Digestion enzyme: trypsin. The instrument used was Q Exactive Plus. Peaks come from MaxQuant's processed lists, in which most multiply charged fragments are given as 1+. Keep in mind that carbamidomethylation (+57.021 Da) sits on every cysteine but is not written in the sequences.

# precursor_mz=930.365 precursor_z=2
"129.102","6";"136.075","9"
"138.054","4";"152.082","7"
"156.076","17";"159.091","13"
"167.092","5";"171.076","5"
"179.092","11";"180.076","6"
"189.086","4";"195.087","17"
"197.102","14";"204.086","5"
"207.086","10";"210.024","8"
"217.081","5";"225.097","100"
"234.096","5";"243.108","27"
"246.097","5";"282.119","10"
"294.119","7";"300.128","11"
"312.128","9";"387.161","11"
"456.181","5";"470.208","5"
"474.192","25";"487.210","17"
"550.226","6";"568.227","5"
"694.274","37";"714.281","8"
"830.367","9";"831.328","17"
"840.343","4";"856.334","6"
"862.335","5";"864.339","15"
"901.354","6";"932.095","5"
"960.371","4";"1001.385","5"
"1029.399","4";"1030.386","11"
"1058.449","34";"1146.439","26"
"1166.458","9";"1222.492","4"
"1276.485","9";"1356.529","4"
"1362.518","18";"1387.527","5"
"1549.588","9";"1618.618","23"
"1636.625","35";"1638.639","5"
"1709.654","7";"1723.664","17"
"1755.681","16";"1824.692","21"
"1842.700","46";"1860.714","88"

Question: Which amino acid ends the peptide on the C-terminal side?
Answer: S, that is, serine.

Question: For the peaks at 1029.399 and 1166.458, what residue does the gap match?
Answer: For a gap of 137.059, the match is histidine (H), with residue mass 137.059.

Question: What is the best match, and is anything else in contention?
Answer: HSSWSEGEEHGYSSGHS (0.99)

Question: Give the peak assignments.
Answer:
mz,ion
136.075,immonium Y
159.091,immonium W
167.092,internal HG-CO
189.086,internal SE-CO
195.087,internal HG
197.102,a(2)
207.086,b(2)-H2O
217.081,internal SE
225.097,b(2)
243.108,y(2)
282.119,y(3)-H2O
294.119,b(3)-H2O
300.128,y(3)
312.128,b(3)
387.161,y(4)
456.181,y(5)-H2O
474.192,y(5)
694.274,y(7)
714.281,b(6)
831.328,y(8)
960.371,y(9)
1001.385,a(9)
1029.399,b(9)
1146.439,y(11)
1166.458,b(10)
1362.518,y(13)

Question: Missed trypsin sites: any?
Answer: Zero.

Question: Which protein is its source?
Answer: Filaggrin-2 (FLG2, Q5D862), residues 131 to 147.

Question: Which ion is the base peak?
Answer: At m/z 225.097 the ion is b(2), which denotes the first 2 residues (HS), charge 1+.

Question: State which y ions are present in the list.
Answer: y2, y3, y4, y5, y7, y8, y9, y11 and y13.